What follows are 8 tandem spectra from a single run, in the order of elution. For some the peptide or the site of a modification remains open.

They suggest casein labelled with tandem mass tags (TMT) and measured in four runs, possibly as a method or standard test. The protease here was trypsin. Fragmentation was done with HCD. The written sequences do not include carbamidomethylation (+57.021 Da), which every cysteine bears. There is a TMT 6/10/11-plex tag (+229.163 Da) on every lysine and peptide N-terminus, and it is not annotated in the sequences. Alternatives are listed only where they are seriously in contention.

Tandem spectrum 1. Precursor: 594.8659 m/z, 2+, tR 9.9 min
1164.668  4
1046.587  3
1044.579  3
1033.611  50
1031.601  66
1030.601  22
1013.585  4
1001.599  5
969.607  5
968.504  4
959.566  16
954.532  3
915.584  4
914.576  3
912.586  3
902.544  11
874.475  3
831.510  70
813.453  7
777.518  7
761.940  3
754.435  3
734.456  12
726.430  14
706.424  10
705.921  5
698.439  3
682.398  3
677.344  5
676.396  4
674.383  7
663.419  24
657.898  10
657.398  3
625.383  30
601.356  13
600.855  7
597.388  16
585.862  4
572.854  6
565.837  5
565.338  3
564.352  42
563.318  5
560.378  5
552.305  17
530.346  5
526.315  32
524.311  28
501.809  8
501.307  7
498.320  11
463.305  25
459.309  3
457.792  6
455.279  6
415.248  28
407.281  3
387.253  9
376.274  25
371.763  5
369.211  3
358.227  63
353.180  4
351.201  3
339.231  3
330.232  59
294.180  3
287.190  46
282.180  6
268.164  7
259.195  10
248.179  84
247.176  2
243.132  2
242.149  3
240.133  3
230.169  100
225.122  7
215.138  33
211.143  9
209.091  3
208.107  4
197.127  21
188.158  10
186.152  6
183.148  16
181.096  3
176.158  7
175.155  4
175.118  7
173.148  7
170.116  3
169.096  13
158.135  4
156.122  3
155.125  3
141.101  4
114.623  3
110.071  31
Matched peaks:
ion	m/z
y1 +K	376.27
y2 +S	463.31
y3 +T	564.35
y4 +V	663.42
y5 +A	734.46
y6 +P	831.51
y7 +A	902.54
b1 +G	287.19
b2 +A	358.23
b3 +P	455.28
b4 +A	526.32
b5 +V	625.38
b6 +T	726.43
a1	259.20
a2	330.23
a4	498.32
a5	597.39
a6	698.44
prec-H2O++	585.86
int. APA	240.13
int. PAV	268.16
int. PAVT	369.21
whole tag	230.17
Likeliest peptide: GAPAVTSK [98%]
Precursor mass error: -9.0 ppm; Backbone bonds with an ion: 7 of 7

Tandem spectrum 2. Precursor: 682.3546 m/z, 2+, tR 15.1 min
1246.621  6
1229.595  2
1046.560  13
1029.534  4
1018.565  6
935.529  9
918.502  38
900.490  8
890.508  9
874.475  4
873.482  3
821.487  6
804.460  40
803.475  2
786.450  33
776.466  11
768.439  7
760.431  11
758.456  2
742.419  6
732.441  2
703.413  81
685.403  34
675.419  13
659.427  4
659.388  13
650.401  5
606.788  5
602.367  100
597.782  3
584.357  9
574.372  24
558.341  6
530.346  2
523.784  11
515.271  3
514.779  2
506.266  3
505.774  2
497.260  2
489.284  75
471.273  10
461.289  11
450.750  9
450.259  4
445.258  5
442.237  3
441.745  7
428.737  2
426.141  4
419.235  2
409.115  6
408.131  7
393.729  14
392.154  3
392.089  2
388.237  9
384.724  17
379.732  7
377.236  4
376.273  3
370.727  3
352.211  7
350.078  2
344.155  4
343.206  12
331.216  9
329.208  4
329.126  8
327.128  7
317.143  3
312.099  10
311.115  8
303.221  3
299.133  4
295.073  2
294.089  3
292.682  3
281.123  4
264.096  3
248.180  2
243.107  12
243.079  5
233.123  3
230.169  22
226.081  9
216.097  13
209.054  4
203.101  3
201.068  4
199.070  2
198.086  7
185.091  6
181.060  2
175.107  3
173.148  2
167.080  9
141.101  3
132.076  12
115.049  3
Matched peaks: nothing assigned
Likeliest peptide: unknown

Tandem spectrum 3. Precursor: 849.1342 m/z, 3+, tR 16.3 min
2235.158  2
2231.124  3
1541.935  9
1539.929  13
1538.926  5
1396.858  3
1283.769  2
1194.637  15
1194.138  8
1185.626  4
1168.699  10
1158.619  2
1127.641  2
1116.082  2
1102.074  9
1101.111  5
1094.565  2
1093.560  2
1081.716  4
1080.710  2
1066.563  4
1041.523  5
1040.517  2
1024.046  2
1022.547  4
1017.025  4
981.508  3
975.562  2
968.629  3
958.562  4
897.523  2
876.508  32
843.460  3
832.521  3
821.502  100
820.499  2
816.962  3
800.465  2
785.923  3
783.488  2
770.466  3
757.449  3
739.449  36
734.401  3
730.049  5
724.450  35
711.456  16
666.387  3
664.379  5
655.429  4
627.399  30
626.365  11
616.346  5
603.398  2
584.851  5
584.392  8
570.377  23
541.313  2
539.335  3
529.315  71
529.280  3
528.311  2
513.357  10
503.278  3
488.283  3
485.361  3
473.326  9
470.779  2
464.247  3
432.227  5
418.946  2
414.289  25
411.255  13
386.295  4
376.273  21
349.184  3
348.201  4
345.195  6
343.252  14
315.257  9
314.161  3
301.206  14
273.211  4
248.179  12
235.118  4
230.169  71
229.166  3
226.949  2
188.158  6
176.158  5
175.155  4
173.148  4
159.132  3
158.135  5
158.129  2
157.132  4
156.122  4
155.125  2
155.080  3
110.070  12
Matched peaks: nothing assigned
Likeliest peptide: no confident match

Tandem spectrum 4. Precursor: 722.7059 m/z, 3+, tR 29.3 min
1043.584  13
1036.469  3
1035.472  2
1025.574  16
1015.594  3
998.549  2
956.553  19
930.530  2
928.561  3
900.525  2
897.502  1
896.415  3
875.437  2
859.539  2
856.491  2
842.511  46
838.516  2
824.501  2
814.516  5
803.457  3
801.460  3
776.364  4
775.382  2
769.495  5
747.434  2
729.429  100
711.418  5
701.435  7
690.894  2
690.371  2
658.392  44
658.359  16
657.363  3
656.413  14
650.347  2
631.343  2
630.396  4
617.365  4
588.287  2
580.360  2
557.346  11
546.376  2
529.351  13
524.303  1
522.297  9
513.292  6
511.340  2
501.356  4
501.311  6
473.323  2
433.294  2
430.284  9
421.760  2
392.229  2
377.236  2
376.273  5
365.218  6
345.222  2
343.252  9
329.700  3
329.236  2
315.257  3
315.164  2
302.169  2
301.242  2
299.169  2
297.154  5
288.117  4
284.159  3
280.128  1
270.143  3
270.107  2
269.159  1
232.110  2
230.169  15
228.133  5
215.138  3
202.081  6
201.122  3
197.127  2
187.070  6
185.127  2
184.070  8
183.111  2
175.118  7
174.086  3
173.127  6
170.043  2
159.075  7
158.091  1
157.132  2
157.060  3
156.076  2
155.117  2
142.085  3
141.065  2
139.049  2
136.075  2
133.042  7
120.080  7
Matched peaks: nothing assigned
Likeliest peptide: unassigned

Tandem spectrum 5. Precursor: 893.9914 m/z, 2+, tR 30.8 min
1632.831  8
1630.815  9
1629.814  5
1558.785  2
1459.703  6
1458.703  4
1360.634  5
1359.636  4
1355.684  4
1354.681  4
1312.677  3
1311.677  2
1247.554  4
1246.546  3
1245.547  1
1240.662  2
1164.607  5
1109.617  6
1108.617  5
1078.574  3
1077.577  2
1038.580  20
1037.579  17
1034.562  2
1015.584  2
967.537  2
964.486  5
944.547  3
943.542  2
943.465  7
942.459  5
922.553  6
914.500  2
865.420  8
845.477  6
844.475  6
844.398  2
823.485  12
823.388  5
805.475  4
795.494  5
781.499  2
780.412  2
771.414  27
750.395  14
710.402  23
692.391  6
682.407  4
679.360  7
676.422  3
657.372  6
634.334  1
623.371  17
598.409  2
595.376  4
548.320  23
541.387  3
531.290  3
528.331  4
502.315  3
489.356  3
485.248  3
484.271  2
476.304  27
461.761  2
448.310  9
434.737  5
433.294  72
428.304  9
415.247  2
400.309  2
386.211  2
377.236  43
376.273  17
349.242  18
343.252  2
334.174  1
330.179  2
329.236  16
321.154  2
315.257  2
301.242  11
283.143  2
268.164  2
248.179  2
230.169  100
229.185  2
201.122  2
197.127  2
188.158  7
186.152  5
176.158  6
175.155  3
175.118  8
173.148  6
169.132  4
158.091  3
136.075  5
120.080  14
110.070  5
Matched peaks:
ion	m/z
y1 +K	376.27
y2 +G	433.29
y4 +QM	692.39
y7 +QSG	964.49
y8 +L	1077.58
b4	710.40
b5 +L	823.49
b7 +QS	1038.58
b10 +GQM	1354.68
b5-H2O	805.48
b8-NH3	1078.57
a4	682.41
H immonium	110.07
whole tag	230.17
b10 M+1	1355.68
Likeliest peptide: TLEHLQSGQMGK [60%] or something unlisted [40%]

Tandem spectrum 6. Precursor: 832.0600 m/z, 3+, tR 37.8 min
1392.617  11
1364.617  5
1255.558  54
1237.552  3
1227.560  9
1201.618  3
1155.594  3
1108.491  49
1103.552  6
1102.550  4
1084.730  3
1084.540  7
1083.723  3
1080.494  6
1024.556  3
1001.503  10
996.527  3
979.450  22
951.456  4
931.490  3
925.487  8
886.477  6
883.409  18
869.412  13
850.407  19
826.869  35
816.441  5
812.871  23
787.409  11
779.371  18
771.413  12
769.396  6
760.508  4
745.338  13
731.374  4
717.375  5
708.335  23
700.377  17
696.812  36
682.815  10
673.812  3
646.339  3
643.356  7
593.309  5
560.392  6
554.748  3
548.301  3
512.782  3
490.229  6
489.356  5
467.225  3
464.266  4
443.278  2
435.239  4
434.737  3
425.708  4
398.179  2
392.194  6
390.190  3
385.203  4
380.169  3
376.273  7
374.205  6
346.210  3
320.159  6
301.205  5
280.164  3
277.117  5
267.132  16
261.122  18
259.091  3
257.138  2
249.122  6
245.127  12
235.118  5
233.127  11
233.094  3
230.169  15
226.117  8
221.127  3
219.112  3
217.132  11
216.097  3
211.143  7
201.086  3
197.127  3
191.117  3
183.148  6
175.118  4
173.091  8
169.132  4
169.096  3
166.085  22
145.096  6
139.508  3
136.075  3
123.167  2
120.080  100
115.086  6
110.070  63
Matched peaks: nothing assigned
Likeliest peptide: no reliable match

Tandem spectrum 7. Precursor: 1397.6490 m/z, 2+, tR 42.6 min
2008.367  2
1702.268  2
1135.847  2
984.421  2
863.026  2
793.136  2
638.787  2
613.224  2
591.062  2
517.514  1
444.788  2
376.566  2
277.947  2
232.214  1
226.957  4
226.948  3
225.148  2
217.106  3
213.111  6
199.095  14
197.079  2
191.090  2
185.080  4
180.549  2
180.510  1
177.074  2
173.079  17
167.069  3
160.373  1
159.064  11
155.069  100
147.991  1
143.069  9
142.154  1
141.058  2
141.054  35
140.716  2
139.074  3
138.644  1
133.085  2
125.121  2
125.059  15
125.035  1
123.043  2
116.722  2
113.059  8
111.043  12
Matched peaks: nothing assigned
Likeliest peptide: unidentified

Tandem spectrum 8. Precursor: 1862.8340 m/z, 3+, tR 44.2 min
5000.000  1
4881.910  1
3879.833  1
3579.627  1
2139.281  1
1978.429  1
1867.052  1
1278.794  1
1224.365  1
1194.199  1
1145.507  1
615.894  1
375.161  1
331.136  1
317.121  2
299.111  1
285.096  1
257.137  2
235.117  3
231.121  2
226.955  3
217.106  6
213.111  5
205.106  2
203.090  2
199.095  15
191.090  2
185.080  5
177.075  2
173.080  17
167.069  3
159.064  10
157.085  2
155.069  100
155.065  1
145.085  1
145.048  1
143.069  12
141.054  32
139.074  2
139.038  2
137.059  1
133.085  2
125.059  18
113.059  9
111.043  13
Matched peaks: nothing assigned
Likeliest peptide: no confident match